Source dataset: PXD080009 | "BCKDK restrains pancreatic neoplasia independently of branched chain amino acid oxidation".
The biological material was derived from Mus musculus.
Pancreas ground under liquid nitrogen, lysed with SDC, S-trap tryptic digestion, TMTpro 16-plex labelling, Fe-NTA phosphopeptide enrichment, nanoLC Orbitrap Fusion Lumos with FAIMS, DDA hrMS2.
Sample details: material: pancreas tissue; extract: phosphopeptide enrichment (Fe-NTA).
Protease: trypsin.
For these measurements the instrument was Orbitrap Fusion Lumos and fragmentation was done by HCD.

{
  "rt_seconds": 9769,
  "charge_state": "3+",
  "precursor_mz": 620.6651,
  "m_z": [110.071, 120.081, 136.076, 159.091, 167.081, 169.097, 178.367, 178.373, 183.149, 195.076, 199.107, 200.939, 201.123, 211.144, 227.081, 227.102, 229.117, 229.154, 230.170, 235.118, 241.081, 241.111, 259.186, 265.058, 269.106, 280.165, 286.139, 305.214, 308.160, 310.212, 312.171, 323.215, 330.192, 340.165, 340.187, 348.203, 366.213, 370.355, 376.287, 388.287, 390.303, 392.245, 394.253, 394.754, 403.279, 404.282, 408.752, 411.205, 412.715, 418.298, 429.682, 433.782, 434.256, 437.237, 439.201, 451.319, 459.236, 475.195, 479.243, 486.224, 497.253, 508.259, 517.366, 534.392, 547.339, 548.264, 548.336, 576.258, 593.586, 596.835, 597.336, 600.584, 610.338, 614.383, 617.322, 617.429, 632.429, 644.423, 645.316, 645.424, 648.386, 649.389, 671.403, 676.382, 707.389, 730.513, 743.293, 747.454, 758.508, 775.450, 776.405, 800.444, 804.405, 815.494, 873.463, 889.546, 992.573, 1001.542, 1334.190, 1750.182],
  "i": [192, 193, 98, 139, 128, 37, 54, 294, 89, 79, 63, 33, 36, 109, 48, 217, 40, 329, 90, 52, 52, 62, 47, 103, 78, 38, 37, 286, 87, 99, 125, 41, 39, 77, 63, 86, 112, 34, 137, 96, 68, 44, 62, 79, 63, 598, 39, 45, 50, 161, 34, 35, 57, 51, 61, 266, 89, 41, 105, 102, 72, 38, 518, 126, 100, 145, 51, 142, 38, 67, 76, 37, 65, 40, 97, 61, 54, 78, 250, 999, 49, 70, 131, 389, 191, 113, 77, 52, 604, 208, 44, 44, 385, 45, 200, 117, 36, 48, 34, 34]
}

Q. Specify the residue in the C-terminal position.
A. Residue: leucine or isoleucine (L/I).

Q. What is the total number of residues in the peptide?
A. Length: 13 residues.

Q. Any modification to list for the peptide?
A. Yes, a TMTpro tag on the N-terminus and phosphorylation on S7.

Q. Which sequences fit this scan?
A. [TMTpro]-VIQLMPS[Phospho]PIMHPL (confidence 0.99)

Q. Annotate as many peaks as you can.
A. 645.424 b3 | 758.508 b4 | 404.282 b1 | 517.366 b2 | 229.154 y2 | 305.214 tag ion | 873.463 y8-98 | 110.071 H immonium | 707.389 y6 | 376.287 a1 | 889.546 b5 | 730.513 a4 | 366.213 y3 | 211.144 y2-18 | 479.243 y4-18 | 486.224 y8^2 | 348.203 y3-18 | 743.293 PS[Phospho]PIMH internal | 497.253 y4 | 610.338 y5 | 617.429 a3 | 437.237 y8-98^2 | 776.405 y7-98 | 475.195 PS[Phospho]PI internal

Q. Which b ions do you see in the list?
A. b1, b2, b3, b4 and b5.

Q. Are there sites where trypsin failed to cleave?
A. The peptide contains none.

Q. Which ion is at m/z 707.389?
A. For m/z 707.389, the assignment is y6: the last 6 residues (PIMHPL), charge 1+.

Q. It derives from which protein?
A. Transcription factor ETV6 (Etv6, P97360), residues 259 to 271.